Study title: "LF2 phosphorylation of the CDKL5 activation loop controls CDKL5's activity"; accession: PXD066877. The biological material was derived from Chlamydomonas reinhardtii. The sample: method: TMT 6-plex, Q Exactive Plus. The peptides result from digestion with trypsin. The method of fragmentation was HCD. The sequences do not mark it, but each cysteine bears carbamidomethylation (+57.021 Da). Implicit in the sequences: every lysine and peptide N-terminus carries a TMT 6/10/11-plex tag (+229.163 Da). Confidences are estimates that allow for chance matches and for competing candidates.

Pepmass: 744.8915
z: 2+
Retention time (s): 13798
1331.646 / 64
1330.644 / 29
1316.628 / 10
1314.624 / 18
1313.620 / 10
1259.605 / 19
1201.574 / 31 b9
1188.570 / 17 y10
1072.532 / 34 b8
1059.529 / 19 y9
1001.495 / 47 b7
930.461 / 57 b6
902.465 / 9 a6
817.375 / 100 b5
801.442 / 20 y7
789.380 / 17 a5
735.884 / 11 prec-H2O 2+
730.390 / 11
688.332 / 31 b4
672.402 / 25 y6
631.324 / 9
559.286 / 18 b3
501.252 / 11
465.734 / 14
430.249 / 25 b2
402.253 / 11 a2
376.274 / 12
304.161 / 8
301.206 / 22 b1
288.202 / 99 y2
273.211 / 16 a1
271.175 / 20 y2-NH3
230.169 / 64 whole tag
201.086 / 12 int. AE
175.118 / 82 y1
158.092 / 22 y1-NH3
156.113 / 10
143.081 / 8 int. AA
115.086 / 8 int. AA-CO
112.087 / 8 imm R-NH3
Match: AEEEELAAELR (confident, 99%)
PTMs: only the fixed ones
Matched intensity: 79%
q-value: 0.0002
Protein's organism: Chlamydomonas reinhardtii